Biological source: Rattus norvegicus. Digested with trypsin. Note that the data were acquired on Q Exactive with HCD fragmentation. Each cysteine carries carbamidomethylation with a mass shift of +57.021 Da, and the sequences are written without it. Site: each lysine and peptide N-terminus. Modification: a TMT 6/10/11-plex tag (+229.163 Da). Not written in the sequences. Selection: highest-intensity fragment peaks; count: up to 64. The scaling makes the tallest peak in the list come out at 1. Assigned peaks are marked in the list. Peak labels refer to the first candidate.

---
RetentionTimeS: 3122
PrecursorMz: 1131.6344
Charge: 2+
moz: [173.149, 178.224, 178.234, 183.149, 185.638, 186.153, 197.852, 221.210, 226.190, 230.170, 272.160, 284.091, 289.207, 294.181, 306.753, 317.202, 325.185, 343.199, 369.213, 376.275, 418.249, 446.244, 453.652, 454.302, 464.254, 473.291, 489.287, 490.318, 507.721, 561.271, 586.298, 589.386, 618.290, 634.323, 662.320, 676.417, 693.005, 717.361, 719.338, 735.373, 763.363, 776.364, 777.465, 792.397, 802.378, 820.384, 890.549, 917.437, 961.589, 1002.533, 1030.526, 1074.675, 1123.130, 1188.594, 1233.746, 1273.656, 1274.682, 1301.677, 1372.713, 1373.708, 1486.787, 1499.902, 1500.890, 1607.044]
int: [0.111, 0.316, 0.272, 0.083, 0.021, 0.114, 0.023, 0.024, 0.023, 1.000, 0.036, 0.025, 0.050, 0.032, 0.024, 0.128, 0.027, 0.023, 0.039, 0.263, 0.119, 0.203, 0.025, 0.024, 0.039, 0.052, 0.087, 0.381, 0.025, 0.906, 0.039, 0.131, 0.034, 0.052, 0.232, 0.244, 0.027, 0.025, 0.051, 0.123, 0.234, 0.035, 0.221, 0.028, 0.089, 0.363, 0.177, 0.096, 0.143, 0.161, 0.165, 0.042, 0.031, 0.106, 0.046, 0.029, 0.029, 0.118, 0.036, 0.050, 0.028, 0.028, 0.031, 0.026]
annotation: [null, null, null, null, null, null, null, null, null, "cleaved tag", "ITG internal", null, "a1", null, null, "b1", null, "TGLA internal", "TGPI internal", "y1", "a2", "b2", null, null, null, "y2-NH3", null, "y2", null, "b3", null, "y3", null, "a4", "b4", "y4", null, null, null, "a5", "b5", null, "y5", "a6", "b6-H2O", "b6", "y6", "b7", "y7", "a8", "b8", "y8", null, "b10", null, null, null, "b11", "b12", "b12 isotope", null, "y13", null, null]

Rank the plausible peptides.
SEDTTGPITGLALTSVNK (almost certain)